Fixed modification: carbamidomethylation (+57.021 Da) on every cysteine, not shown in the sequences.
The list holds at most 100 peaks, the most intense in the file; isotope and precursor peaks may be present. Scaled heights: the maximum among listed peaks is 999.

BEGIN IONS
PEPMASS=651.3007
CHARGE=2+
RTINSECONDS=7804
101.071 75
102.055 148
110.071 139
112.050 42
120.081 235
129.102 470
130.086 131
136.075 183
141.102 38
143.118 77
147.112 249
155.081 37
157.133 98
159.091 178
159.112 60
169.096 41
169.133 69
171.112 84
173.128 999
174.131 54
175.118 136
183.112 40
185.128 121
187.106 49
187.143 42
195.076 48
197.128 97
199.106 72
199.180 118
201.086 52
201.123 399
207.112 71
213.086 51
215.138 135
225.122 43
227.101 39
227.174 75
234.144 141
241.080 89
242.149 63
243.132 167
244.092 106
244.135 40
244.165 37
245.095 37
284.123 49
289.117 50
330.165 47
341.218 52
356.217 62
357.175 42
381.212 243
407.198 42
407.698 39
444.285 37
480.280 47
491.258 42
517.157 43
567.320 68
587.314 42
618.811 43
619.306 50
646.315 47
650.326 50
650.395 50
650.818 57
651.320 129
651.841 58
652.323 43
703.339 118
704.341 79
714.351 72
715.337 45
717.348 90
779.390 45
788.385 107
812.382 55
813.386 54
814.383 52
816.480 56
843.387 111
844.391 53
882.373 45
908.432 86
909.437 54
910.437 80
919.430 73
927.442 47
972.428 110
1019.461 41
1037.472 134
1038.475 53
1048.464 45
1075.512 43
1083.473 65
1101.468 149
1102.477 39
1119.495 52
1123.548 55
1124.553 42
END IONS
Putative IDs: {"SLEEEM[+15.9949]SVFSK": 0.99}
Formula: C55H88N12O22S
Theoretical neutral mass: 1300.5857 Da
Error: +0.9 ppm
Intensity explained: 44%
Backbone bonds with an ion: 8 of 10
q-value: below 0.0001
Ion assignments: 147.112 (y(1) +K), 234.144 (y(2) +S), 381.212 (y(3) +F), 480.280 (y(4) +V), 714.351 (y(6) +M[+15.9949]S), 843.387 (y(7) +E), 972.428 (y(8) +E), 1101.468 (y(9) +E), 201.123 (b(2) +SL), 330.165 (b(3) +E), 129.102 (y(1)-H2O), 130.086 (y(1)-NH3), 779.390 (y(7)-CH4SO), 908.432 (y(8)-CH4SO), 1037.472 (y(9)-CH4SO), 183.112 (b(2)-H2O), 173.128 (a(2)), 102.055 (Imm-E), 120.081 (Imm-F), 174.131 (a(2) isotope), 844.391 (y(7) isotope), 909.437 (y(8)-CH4SO isotope), 1038.475 (y(9)-CH4SO isotope), 1102.477 (y(9) isotope)

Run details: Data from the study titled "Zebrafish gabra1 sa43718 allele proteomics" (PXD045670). The sample was obtained from Danio rerio. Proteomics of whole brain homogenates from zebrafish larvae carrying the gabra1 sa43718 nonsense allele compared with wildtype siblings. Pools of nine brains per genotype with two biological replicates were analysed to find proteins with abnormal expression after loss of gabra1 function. Sample details: material: whole brain homogenate. The protease used was trypsin. Instrument | Q Exactive.